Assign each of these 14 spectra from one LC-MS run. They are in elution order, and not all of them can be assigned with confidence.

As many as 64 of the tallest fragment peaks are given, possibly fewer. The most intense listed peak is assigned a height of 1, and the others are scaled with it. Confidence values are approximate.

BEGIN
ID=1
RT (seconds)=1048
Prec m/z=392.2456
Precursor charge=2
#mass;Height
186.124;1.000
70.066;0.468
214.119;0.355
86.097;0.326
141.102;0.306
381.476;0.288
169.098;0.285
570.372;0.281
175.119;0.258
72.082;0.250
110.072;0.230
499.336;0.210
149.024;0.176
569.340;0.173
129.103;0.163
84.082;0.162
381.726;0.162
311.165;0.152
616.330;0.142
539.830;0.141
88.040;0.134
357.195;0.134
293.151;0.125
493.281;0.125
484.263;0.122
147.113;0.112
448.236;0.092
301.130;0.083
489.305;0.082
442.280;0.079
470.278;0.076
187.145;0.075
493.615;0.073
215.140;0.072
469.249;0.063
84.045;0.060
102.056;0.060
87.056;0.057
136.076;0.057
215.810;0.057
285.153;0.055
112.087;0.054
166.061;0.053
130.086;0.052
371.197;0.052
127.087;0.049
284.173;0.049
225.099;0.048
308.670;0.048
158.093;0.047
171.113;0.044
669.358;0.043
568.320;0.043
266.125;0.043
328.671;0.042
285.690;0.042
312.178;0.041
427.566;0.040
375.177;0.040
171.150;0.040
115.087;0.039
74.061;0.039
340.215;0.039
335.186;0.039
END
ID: no confident match

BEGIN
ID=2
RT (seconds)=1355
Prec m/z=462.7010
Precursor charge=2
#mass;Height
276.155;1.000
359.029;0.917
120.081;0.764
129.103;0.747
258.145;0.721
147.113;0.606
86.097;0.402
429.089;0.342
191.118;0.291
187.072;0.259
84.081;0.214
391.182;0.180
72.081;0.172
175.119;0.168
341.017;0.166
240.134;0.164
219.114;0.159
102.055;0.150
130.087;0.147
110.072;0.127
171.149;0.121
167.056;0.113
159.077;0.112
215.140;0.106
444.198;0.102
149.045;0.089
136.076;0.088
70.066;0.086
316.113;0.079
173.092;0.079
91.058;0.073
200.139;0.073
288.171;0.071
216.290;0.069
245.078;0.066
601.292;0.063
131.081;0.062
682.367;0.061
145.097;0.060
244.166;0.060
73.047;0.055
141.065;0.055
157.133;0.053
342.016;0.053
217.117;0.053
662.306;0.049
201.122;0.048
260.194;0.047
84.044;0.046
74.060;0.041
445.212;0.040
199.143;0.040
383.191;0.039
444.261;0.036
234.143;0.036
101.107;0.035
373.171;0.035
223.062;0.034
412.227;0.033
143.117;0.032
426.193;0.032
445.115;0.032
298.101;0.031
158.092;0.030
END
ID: no reliable match

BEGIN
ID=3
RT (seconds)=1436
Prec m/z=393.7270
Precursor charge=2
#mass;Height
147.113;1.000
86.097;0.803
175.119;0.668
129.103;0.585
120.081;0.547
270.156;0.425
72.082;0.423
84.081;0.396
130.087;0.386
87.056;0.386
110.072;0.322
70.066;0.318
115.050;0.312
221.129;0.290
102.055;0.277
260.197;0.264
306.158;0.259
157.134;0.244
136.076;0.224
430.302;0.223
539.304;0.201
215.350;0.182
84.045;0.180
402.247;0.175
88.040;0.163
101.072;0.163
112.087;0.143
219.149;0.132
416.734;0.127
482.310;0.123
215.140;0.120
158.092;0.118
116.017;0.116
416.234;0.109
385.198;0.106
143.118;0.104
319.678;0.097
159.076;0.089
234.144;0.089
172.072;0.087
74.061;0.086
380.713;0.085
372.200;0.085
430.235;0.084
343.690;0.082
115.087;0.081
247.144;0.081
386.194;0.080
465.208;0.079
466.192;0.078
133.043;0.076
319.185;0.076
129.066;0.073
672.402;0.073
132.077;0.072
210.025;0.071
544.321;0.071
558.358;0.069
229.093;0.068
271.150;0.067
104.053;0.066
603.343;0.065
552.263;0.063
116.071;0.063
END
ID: GGNQGLIK
Assignment confidence: 0.75
Other candidates: something unlisted 0.25
Interpreted peaks:
84.045  immonium Q-NH3
84.081  immonium K-NH3
86.097  immonium L/I
87.056  a2
101.072  immonium Q
115.050  b2
129.103  y1-H2O
130.087  y1-NH3
147.113  y1
229.093  b3
260.197  y2
430.302  y4
558.358  y5
672.402  y6

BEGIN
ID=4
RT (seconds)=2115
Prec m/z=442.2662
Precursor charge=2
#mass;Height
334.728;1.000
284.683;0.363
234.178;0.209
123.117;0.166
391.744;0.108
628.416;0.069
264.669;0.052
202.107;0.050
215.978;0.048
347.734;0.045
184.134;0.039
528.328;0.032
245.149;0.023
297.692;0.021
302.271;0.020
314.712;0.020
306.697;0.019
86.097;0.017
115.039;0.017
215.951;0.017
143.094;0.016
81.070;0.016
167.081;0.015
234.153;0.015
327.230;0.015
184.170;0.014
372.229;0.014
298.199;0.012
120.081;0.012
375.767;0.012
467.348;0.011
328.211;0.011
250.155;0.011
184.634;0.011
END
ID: unidentified

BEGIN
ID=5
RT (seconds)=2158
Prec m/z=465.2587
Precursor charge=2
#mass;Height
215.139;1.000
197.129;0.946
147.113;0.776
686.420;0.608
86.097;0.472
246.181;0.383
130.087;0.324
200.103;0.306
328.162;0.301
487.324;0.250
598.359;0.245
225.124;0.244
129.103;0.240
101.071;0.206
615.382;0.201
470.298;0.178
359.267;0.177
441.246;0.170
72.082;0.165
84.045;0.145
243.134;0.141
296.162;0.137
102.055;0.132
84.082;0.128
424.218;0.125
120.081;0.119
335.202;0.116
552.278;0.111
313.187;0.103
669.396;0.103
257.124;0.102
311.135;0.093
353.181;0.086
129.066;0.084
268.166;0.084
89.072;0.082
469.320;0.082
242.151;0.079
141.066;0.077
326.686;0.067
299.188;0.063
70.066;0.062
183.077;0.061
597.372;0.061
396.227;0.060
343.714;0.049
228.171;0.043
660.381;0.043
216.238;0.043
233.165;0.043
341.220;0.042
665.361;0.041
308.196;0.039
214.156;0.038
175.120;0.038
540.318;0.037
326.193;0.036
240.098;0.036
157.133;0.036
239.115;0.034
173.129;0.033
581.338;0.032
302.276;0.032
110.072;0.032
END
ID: unknown

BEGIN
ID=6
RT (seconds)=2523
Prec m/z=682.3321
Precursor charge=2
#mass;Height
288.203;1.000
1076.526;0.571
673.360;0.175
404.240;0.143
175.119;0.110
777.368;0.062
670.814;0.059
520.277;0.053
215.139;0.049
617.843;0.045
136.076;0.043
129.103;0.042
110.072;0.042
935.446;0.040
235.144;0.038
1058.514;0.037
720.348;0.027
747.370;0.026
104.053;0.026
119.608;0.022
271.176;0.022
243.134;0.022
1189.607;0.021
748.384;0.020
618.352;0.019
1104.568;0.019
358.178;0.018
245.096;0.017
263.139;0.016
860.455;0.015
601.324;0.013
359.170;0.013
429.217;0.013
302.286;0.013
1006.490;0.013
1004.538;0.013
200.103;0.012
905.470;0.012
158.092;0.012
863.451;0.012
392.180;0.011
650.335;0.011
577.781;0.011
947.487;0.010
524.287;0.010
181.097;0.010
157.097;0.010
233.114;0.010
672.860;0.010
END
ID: M[+15.9949]PLAPEYGDQVK
Assignment confidence: 0.25
Other candidates: something unlisted 0.75
Interpreted peaks:
104.053  immonium M
129.103  y1-H2O
136.076  immonium Y
181.097  b2-CH4SO
245.096  b2
358.178  b3
429.217  b4
650.335  prec-CH4SO++
935.446  y8
1006.490  y9

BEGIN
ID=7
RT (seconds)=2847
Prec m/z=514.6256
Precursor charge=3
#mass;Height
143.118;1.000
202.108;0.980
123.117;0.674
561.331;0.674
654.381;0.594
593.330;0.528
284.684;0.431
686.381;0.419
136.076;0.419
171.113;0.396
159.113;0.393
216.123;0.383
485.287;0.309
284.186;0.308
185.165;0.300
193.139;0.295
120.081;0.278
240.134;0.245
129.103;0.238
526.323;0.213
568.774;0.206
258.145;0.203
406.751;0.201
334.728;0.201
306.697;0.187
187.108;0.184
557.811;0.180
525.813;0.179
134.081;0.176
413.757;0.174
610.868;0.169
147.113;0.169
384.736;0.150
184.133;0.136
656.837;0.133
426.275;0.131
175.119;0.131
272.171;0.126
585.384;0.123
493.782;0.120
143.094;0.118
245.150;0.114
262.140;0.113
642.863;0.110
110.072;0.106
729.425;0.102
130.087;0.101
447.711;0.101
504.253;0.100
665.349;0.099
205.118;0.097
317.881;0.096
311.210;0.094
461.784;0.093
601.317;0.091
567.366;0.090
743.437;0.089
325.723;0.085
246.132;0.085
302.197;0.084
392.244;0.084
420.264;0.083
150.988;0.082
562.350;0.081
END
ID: not identified

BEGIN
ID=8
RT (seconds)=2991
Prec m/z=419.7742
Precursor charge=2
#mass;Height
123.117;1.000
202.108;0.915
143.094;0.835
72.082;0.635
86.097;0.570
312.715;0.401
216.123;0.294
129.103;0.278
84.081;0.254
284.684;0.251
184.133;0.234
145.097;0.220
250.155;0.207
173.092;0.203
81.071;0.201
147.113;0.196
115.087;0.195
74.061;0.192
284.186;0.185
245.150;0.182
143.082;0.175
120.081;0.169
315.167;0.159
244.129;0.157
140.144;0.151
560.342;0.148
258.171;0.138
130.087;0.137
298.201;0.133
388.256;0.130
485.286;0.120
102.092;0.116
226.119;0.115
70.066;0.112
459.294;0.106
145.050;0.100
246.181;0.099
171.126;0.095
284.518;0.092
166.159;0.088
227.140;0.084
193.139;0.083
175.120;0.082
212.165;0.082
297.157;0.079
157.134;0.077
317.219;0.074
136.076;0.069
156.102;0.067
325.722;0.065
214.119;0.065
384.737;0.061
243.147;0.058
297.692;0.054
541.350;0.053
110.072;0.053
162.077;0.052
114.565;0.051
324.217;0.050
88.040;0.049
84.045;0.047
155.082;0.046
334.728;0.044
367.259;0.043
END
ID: not identified
Several fragments fit a peptide of similar m/z: AATALDGVTAAAVK (3+, m/z 420.24): b2 143.082, y1 147.113, b3 244.129, y2 246.181, b4 315.167, y3 317.219, y4 388.256, y5 459.294, y6 560.342

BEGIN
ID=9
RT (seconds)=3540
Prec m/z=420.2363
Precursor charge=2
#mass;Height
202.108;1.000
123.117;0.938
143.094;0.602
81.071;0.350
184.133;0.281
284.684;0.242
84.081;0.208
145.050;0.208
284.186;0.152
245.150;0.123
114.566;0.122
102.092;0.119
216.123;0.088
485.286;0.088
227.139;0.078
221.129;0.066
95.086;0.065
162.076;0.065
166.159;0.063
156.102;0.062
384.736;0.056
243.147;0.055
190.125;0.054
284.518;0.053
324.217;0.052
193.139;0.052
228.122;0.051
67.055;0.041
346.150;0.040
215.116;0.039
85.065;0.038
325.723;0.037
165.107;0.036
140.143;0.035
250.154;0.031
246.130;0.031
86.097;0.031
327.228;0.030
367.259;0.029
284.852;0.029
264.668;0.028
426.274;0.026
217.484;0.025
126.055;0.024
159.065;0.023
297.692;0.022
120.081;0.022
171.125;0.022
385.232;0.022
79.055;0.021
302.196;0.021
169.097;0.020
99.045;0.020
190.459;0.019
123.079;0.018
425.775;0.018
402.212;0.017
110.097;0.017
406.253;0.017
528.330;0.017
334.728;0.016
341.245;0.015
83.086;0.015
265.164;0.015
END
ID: none found

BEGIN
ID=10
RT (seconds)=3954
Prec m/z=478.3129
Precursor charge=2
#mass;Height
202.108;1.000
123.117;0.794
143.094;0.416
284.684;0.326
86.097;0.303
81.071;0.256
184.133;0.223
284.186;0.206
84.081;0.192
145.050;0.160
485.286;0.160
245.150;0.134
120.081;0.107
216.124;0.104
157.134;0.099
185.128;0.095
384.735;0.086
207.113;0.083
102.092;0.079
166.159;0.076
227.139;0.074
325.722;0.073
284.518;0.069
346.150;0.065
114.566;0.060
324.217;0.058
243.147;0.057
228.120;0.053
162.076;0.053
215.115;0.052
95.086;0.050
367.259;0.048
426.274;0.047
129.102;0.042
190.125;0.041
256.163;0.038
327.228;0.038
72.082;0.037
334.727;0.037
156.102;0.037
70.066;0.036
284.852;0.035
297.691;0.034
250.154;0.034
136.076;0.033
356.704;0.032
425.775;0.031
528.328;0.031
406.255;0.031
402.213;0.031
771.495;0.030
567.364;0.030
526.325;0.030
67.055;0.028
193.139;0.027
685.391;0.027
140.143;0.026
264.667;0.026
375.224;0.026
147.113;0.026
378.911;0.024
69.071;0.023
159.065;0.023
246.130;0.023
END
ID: no peptide assigned

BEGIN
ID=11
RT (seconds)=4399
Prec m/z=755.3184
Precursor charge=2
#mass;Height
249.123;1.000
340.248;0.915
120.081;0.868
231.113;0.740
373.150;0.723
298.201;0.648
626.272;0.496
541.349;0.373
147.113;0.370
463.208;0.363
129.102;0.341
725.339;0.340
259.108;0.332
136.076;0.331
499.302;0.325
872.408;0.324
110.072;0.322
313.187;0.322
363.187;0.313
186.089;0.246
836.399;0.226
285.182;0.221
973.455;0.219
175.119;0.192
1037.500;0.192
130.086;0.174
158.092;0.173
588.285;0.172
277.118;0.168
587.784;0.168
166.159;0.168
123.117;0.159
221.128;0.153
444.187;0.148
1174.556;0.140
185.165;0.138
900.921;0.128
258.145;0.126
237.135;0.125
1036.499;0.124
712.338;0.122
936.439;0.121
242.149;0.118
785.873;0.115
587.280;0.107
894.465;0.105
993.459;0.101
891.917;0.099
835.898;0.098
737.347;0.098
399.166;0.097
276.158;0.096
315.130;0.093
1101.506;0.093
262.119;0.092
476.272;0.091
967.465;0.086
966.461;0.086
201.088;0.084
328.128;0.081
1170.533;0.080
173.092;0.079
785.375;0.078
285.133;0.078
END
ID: not identified

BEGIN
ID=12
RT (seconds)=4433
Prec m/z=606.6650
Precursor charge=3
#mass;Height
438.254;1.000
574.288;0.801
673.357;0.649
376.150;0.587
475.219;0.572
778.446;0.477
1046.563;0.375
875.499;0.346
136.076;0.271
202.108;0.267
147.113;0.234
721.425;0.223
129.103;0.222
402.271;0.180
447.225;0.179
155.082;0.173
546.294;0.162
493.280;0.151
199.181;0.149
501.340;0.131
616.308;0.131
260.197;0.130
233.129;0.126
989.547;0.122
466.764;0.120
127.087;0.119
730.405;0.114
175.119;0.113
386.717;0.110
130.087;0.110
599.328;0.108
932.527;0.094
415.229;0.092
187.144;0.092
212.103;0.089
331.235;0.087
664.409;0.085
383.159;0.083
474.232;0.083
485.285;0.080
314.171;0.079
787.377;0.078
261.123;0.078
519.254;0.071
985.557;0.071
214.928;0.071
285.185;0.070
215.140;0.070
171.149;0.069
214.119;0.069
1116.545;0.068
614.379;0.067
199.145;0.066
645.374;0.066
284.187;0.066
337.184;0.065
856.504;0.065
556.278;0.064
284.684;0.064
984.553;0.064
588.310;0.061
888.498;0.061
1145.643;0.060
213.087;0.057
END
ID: no peptide assigned

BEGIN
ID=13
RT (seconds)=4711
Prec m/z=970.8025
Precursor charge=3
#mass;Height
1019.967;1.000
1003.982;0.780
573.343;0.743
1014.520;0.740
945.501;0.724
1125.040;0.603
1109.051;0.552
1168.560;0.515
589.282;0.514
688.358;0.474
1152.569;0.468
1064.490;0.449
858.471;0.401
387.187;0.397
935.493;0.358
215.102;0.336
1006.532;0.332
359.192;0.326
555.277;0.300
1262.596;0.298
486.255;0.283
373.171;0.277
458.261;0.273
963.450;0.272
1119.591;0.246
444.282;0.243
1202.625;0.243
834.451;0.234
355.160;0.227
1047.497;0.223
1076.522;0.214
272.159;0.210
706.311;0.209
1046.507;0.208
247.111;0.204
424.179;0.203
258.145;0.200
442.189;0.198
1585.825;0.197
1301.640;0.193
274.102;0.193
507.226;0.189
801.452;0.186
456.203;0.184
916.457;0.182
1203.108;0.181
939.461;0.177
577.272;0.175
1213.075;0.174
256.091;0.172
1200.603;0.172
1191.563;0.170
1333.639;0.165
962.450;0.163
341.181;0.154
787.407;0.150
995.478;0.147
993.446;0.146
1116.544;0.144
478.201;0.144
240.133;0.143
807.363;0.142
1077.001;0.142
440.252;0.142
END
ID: none found

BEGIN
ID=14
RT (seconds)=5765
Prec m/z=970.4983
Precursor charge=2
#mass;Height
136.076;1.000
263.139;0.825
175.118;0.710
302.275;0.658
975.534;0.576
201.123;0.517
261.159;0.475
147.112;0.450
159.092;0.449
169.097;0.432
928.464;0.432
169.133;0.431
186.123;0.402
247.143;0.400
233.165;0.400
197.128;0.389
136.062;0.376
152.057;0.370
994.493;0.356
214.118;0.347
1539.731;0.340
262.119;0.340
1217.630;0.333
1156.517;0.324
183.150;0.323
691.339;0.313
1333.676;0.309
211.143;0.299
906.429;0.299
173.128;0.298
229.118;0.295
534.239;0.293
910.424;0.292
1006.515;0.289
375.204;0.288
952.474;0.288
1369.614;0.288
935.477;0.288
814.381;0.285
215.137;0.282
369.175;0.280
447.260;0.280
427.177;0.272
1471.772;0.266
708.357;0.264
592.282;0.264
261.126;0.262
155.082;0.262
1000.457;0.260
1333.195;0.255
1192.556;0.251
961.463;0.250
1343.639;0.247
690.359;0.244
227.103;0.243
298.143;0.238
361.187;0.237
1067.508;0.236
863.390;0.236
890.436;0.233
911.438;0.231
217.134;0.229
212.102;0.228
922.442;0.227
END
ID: no confident match

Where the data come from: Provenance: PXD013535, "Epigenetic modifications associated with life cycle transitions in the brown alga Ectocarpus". Species of origin: Ectocarpus siliculosus. Experimental condition: strain: Ec32; material: histones from isolated nuclei; extract: acid-extracted histones, SDS-PAGE gel band, protease digest. Protein cleavage by trypsin. Spectra were acquired by HCD fragmentation; the instrument was Q Exactive HF-X.